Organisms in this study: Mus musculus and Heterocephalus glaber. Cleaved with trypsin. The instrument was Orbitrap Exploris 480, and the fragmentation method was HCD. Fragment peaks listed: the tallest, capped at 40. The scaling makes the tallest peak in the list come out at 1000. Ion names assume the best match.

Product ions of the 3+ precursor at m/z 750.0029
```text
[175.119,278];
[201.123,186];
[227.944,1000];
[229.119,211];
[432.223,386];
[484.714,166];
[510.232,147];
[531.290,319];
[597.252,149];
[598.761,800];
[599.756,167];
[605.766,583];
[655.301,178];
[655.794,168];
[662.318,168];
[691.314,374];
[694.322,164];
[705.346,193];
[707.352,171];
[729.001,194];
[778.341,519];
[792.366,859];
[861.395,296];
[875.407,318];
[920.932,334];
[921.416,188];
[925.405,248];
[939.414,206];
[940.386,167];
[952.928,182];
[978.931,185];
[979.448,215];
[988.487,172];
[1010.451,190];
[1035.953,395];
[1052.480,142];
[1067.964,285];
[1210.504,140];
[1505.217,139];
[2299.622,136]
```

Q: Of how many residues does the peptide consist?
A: The peptide is 18 residues long.

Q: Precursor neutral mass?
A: Neutral mass = 3 × (m/z − 1.00728) = 2246.987 Da.

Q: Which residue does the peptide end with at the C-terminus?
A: Arginine (R)

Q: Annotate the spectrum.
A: 175.12 y1 +R | 432.22 y3 +QE | 531.29 y4 +V | 705.35 y5 +C[Propionamide] | 792.37 y6 +S | 939.41 y7 +M[Oxidation] | 1052.48 y8 +L | 952.93 y15++ | 1010.45 y16++ +D | 1067.96 y17++ +D | 229.12 b2 +ID | 694.32 b6 | 598.76 b10++ | 655.30 b11++ +L | 875.41 y7-CH4SO | 988.49 y8-CH4SO | 920.93 y15-CH4SO++ | 1035.95 y17-CH4SO++ | 201.12 a2

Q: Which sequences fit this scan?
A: IDDGHRLC[Carbamidomethyl]NDLM[Oxidation]SC[Propionamide]VQER
Match confidence: high

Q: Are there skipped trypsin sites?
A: The sequence shows 1: after R6.

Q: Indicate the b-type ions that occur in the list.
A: b2, b6, b10 and b11.

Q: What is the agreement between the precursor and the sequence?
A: The mass error is +1.7 ppm, as the calculated m/z is 750.0016.